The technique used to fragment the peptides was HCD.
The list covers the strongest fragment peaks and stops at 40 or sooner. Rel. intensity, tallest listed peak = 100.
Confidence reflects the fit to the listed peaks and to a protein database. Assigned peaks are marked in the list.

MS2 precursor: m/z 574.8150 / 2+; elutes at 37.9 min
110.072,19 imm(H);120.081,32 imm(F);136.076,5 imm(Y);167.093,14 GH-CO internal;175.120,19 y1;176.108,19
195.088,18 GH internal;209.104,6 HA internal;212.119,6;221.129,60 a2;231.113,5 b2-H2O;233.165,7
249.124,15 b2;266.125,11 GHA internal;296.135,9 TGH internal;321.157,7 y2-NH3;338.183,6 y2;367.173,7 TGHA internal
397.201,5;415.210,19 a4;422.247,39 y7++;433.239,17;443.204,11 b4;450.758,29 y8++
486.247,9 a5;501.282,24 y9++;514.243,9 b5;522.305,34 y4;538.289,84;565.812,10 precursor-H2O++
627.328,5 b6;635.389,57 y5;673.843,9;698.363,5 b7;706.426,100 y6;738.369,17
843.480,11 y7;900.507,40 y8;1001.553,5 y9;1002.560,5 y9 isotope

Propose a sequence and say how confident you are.
1. FTGHALALYR | 99%

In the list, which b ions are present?
b2, b4, b5, b6 and b7.

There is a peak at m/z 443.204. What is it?
The peak at m/z 443.204 is b4: the first 4 residues (FTGH), charge 1+.

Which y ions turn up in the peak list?
y1, y2, y4, y5, y6, y7, y8 and y9.